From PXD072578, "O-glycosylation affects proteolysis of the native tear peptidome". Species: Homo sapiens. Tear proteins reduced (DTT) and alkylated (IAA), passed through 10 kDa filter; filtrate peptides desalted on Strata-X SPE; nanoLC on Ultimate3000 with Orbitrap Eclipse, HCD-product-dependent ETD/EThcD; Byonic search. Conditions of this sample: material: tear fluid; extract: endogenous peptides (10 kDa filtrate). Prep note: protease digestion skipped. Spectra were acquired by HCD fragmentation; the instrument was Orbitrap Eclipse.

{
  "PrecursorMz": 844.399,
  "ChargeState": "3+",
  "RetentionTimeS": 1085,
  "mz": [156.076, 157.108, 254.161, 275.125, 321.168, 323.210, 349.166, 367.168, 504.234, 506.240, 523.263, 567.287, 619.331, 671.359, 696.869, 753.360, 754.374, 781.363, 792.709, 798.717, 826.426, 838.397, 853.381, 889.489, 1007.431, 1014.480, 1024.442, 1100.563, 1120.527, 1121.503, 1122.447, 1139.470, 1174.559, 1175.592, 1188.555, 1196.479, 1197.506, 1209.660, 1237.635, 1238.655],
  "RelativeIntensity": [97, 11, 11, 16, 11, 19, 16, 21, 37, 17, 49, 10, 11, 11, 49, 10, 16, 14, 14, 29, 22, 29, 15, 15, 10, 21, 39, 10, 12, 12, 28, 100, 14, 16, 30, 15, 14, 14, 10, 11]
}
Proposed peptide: RPPGDSGNQDDGPQQRPPKPGGHH
Probability correct: 90%
Calculated mass: 2530.1810 Da
Cleavages seen: 10 of 23
Protein: Proline-rich protein 4 (PRR4, Q16378)
Position in protein: 57-80
Organism: Homo sapiens
Measured neutral mass: 2530.175 Da
Order taken from the database: R1-P2, P3-D5, S6-N8, Q9-D10, Q14-R16, P17-K19, P20-H23
Fragment ions:
  156.076 y1
  504.234 y5
  826.426 y8
  1238.655 y11
  696.869 y13(2+)
  754.374 y14(2+)
  254.161 b2
  523.263 b5
  781.363 b8
  1024.442 b10
  1139.470 b11
  1196.479 b12
  853.381 b16(2+)
  1014.480 b19(2+)
  1188.555 b23(2+)
  275.125 y2-H2O
  506.240 b5-NH3
  1007.431 b10-NH3
  1122.447 b11-NH3
  753.360 a8
  838.397 precursor-H2O(3+)
  323.210 internal PPK